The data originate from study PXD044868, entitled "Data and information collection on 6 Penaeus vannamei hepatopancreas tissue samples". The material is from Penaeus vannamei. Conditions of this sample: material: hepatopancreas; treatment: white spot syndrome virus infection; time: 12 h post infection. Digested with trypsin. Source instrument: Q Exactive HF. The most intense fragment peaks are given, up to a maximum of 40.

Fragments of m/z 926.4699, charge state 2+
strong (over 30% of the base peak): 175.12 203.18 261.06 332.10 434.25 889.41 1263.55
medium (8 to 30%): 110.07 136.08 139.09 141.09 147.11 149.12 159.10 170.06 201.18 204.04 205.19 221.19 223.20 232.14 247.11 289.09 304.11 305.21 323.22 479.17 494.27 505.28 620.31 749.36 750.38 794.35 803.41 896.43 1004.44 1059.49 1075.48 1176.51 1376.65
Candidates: {"(+304.21)-EADEFYK(+304.21)NPM": "99%"}
Mods: an iTRAQ 8-plex tag on the N-terminus and an iTRAQ 8-plex tag on K7
Calculated monoisotopic mass: 1850.9334 Da
Share of listed intensity explained: 18%
Bonds covered: 7 of 9
Termini: one end was not made by the enzyme
Interpreted peaks: imm Y at 136.08 | y_2 at 247.11 | b_1 at 434.25 | b_2 at 505.28 | b_3 at 620.31 | b_4 at 749.36 | b_8^2+ at 803.41 | b_5 at 896.43 | b_6 at 1059.49